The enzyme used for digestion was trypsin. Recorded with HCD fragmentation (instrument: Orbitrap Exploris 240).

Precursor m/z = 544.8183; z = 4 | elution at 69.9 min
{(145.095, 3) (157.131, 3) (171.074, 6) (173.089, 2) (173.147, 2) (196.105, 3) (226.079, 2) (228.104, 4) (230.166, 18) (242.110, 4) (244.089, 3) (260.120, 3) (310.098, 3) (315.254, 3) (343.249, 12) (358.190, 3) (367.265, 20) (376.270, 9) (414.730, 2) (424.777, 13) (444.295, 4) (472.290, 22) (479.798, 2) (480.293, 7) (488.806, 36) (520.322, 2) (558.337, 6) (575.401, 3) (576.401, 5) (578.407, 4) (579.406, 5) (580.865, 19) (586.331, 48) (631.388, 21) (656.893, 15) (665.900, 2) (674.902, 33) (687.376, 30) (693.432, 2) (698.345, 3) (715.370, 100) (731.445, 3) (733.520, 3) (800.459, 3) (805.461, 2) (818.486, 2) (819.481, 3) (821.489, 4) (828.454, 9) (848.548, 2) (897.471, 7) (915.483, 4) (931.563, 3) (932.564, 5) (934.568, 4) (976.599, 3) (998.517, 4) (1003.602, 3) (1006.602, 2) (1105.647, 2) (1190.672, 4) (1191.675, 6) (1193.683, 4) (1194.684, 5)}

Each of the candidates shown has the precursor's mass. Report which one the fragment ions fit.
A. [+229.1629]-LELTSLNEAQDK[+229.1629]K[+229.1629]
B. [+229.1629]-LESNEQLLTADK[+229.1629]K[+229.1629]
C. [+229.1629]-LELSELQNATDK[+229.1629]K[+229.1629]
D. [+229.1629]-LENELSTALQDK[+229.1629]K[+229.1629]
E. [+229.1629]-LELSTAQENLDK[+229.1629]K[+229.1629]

Option D. Looking at matched b and y ions, we get 8 for A, 7 for B, 7 for C, 16 for D and 7 for E.

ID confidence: 0.99
Peak identities: 715.370 is b4, 586.331 is b3, 488.806 is y4²⁺, 674.902 is y8²⁺, 687.376 is a4, 472.290 is b2, 631.388 is y7²⁺, 367.265 is y2²⁺, 580.865 is y6²⁺, 230.166 is whole tag, 424.777 is y3²⁺, 343.249 is b1, 828.454 is b5, 376.270 is y1, 897.471 is b6-H2O, 480.293 is y4-NH3²⁺, 558.337 is a3, 242.110 is internal-STA-H2O, 998.517 is b7-H2O, 915.483 is b6, 444.295 is a2, 800.459 is a5, 733.520 is y2, 145.095 is internal-TA-CO, 698.345 is b4-NH3, 731.445 is y9²⁺, 244.089 is internal-EN, 260.120 is internal-STA, 976.599 is y4, 315.254 is a1, 173.089 is internal-TA, 226.079 is internal-EN-H2O, 848.548 is y3, 665.900 is y8-H2O²⁺, 479.798 is y4-H2O²⁺